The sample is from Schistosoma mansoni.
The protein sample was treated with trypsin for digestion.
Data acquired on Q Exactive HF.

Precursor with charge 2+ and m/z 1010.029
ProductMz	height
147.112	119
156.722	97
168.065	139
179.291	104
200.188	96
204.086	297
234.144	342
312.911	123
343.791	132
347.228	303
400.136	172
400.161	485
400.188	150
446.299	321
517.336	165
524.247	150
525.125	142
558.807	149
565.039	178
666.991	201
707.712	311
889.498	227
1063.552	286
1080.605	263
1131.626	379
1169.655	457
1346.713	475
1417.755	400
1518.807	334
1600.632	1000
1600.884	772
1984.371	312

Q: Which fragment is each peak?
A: {"147.11": "y1", "234.14": "y2", "347.23": "y3", "446.30": "y4", "517.34": "y5", "889.50": "y9", "1131.63": "y11", "1346.71": "y13", "1417.76": "y14", "1518.81": "y15"}

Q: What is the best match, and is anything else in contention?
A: ITTGQTATNELDSGIAVLSK, 99%